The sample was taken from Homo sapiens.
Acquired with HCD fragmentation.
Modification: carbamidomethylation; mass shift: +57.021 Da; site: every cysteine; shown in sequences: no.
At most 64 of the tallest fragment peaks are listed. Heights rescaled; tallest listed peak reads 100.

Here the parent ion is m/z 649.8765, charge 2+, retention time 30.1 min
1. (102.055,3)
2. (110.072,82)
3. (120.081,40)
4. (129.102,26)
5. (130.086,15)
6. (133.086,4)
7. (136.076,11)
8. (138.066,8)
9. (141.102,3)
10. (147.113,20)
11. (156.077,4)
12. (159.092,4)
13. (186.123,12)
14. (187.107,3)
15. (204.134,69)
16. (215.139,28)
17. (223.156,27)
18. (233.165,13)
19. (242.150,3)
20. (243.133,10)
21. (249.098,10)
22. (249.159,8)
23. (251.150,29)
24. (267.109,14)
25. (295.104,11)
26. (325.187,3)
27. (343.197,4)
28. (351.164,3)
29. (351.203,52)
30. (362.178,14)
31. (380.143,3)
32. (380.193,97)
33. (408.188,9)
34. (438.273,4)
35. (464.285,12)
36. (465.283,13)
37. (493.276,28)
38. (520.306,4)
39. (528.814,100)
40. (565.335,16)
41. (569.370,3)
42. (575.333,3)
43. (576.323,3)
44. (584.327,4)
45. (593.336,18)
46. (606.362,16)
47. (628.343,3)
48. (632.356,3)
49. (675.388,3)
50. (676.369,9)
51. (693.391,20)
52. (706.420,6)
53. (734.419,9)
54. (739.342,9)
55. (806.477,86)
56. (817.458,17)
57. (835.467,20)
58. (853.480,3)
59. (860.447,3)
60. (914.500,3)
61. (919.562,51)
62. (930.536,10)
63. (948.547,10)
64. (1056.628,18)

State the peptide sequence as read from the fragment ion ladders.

The precursor at m/z 649.8765 with charge 2+ has a neutral mass of 1297.738 Da.

y series, reading in from the C-terminus, initial value water plus a proton (19.018):
y1 147.113: +128.095 = K
y2 204.134: +57.021 = G
y3 351.203: +147.069 = F
y4 464.285: +113.082 = L/I
y5 565.335: +101.050 = T
y6 693.391: +128.056 = Q
y7 806.477: +113.086 = L/I
y8 919.562: +113.085 = L/I
y9 1056.628: +137.066 = H
Subtracting the last y ion from MH+: 242.12 = a gap consistent with E + L/I, or N + Q

b-ion series, N-terminus onward, starting at 1.007 (a proton):
b2 243.133: +242.126 = a gap consistent with E + L/I, or K + N
b3 380.193: +137.060 = H
b4 493.276: +113.083 = L/I
b5 606.362: +113.086 = L/I
b6 734.419: +128.057 = Q
b7 835.467: +101.048 = T
b8 948.547: +113.080 = L/I
From the last b ion to the whole peptide (MH+ - H2O): 332.19 = unidentified residues

Putting the steps together: <gap 242.126>HLLQTLFGK. This is not a full sequence. Any L could be I.

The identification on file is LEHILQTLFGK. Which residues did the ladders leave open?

242.126: LE, 242.127 by calculation
The whole peptide comes to 1297.739 Da, against 1297.738 measured.

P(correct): 0.99
Fragment assignments:
147.113: y1 +K
204.134: y2 +G
351.203: y3 +F
464.285: y4 +L
565.335: y5 +T
693.391: y6 +Q
806.477: y7 +L
919.562: y8 +I
1056.628: y9 +H
528.814: y9^2
593.336: y10^2 +E
243.133: b2 +LE
380.193: b3 +H
493.276: b4 +I
606.362: b5 +L
734.419: b6 +Q
835.467: b7 +T
948.547: b8 +L
129.102: y1-18
130.086: y1-17
186.123: y2-18
187.107: y2-17
675.388: y6-18
676.369: y6-17
584.327: y10-18^2
817.458: b7-18
930.536: b8-18
215.139: a2
465.283: a4
706.420: a6
223.156: HI-28 internal
242.150: LQ internal
249.098: EH-18 internal
251.150: HI internal
267.109: EH internal
325.187: LQT-18 internal
343.197: LQT internal
102.055: E immonium
110.072: H immonium
120.081: F immonium